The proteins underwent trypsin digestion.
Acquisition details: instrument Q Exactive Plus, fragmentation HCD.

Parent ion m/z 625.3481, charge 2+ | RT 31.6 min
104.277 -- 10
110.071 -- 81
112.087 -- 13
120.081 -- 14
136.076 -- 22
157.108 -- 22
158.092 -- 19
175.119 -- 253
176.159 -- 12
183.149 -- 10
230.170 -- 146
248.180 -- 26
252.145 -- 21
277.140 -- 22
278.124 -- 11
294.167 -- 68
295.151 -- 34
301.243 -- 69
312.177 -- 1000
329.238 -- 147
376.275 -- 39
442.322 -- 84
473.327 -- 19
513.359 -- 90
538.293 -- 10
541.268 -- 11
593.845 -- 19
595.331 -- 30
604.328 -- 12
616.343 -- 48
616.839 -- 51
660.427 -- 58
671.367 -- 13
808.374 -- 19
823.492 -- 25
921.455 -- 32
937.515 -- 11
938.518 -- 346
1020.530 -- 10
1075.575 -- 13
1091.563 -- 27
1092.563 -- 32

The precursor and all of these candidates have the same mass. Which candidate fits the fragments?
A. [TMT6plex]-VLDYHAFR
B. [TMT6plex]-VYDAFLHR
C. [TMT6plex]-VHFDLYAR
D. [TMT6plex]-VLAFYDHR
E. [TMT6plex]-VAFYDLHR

The answer is [TMT6plex]-VLAFYDHR, option D.

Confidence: 0.99
Labelled peaks:
y1 175.119
y2 312.177
y6 808.374
y7 921.455
b1 329.238
b2 442.322
b3 513.359
b4 660.427
b5 823.492
b6 938.518
b7 1075.575
b7(2+) 538.293
y1-18 157.108
y1-17 158.092
y2-18 294.167
y2-17 295.151
a1 301.243
precursor-18(2+) 616.343
precursor-17(2+) 616.839
Imm-H 110.071
Imm-R-17 112.087
Imm-F 120.081
Imm-Y 136.076
whole tag 230.170